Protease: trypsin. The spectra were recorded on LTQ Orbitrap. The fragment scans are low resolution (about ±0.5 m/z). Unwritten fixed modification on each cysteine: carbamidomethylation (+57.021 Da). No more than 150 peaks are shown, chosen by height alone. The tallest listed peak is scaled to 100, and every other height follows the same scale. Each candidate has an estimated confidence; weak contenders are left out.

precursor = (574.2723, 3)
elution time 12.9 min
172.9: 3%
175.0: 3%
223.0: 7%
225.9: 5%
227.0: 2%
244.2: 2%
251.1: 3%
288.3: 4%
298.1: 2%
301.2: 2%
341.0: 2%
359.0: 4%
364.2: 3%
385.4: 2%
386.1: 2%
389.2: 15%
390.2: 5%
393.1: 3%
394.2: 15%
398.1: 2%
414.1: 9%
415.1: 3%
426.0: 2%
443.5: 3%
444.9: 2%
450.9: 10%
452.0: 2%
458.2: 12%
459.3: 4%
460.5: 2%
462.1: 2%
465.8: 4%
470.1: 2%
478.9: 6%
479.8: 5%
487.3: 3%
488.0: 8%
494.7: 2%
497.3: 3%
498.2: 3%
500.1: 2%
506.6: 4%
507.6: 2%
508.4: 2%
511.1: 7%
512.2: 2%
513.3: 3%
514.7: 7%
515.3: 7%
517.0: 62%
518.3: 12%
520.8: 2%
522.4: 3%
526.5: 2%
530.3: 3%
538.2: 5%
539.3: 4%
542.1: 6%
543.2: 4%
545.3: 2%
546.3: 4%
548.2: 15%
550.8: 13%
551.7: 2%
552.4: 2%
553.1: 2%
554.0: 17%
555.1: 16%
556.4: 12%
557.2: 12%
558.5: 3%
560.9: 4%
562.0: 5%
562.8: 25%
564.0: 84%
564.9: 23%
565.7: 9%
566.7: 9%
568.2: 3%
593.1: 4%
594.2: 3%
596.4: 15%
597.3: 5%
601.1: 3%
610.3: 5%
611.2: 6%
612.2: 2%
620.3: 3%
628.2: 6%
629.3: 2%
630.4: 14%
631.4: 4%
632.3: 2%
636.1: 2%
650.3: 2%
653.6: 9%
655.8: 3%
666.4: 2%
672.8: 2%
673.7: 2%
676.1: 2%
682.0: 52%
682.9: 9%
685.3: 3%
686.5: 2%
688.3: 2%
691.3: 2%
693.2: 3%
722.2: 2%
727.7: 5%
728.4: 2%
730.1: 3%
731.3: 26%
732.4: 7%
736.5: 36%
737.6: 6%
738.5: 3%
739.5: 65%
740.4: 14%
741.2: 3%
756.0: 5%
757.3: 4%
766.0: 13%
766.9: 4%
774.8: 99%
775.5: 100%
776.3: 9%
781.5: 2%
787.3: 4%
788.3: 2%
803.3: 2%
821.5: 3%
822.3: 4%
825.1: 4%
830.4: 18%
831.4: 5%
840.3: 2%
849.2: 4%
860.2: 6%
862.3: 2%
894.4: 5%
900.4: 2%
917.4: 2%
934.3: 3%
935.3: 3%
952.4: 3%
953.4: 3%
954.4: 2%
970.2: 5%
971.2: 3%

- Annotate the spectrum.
  394.2 is y7++; 450.9 is y8++; 596.4 is y10++; 653.6 is y11++; 682.0 is y12++; 739.5 is y13++; 774.8 is y14++; 517.0 is y14+++; 550.8 is y15+++; 244.2 is b3; 693.2 is b7

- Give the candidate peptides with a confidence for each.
  1. ATADGNYQIGEHAAFR [99%]

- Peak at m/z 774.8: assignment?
  That's y14++ at m/z 774.8, in other words the last 14 residues (ADGNYQIGEHAAFR), charge 2+.

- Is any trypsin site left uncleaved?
  No missed cleavages.

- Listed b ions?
  b3 and b7.

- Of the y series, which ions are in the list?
  y7, y8, y10, y11, y12, y13, y14 and y15.